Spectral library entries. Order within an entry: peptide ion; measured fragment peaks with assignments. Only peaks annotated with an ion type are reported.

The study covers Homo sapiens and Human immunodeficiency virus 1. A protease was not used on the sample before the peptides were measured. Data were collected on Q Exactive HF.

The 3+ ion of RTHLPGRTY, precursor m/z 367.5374
86.096[66] "immonium L/I"
110.072[3] "immonium H"
112.087[2] "immonium R-NH3"
136.076[6] "immonium Y"
254.653[1] "b4++"
258.156[2] "b2"
311.182[4] "internal PGR"
377.204[1] "b3-H2O"
378.188[1] "b3-NH3"
395.215[81] "b3"
412.230[1] "internal PGRT"
480.304[11] "a4"
496.251[11] "y4"
508.299[7] "b4"
575.293[2] "y5-H2O"
576.277[2] "y5-NH3"
593.303[100] "y5"
706.387[2] "y6"
Match confidence: near certain, 99%

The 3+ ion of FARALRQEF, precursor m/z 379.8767
84.044[3] "immonium E-H2O"
86.096[8] "immonium L/I"
120.081[100] "immonium F"
166.086[14] "y1"
191.117[3] "a2"
277.118[2] "y2-H2O"
375.213[2] "b3"
451.253[1] "y7-H2O++"
579.287[2] "y4"
715.434[15] "b6"
763.409[1] "y6"
815.497[6] "a7"
843.489[13] "b7"
902.479[1] "y7-NH3"
919.509[5] "y7"
944.540[51] "a8"
955.508[15] "b8-NH3"
972.535[52] "b8"
990.545[49] "y8"
Match confidence: near certain, 99%

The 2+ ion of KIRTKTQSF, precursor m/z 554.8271
84.044[1] "immonium Q-NH3"
84.081[28] "immonium K-NH3"
166.086[2] "y1"
253.117[3] "y2"
363.165[1] "y3-H2O"
463.281[1] "b8-H2O++"
545.821[5] "parent-H2O++"
627.427[3] "b5"
710.464[1] "b6-H2O"
839.506[5] "b7-NH3"
856.533[11] "b7"
867.465[2] "y7"
926.538[5] "b8-NH3"
943.565[14] "b8"
980.549[2] "y8"
1108.643[100] "parent"
Match confidence: near certain, 99%